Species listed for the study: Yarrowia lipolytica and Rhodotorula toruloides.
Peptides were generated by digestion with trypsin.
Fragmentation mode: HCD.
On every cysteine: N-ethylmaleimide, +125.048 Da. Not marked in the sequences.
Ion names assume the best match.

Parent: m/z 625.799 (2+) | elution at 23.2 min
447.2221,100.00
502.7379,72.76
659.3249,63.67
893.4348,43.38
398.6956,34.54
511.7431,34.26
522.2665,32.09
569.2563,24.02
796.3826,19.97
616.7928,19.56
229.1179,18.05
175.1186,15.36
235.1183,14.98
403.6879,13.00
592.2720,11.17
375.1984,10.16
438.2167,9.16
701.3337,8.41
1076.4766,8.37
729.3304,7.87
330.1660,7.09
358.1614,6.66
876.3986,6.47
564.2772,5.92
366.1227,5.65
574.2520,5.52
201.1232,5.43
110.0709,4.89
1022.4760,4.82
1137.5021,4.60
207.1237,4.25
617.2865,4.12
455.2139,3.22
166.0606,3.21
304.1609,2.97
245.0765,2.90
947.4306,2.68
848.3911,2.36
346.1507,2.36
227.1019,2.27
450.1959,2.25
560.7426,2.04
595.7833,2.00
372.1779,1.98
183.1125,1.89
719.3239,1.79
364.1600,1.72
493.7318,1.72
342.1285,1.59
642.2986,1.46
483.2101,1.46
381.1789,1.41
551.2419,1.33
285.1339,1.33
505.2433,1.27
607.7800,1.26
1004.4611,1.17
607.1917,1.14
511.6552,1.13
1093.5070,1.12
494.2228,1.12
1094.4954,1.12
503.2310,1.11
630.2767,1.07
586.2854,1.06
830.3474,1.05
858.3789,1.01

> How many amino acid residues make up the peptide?
10 amino acid residues.

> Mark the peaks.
[(175.1186, "y1"), (304.1609, "y2"), (375.1984, "y3"), (522.2665, "y4"), (659.3249, "y5"), (330.1660, "y5^2+"), (796.3826, "y6"), (398.6956, "y6^2+"), (893.4348, "y7"), (447.2221, "y7^2+"), (1022.4760, "y8"), (511.7431, "y8^2+"), (1137.5021, "y9"), (569.2563, "y9^2+"), (229.1179, "b2"), (358.1614, "b3"), (455.2139, "b4"), (592.2720, "b5"), (729.3304, "b6"), (876.3986, "b7"), (947.4306, "b8"), (1076.4766, "b9"), (505.2433, "y4-NH3"), (642.2986, "y5-NH3"), (438.2167, "y7-H2O^2+"), (1004.4611, "y8-H2O"), (502.7379, "y8-H2O^2+"), (503.2310, "y8-NH3^2+"), (560.7426, "y9-NH3^2+"), (201.1232, "a2"), (564.2772, "a5"), (701.3337, "a6"), (616.7928, "precursor-H2O^2+"), (617.2865, "precursor-NH3^2+"), (207.1237, "internal PH-CO"), (227.1019, "internal EP"), (235.1183, "internal PH"), (245.0765, "internal DE"), (285.1339, "internal HF"), (342.1285, "internal DEP"), (346.1507, "internal EPH-H2O"), (364.1600, "internal EPH"), (372.1779, "internal PHH"), (719.3239, "internal PHHFAE"), (110.0709, "immonium H")]

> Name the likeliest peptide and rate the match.
LDEPHHFAER
Reliability: 99%
Other possibilities: nothing close

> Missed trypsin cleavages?
Count: 0.

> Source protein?
Hsp90 protein-domain containing protein (AAT19DRAFT_11492, A0A2S9ZWY4, Rhodotorula toruloides), residues 745 to 754; the same sequence is also encoded elsewhere (other genes: 4).

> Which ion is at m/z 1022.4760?
m/z 1022.4760, ion y8, the last 8 residues (EPHHFAER), charge 1+.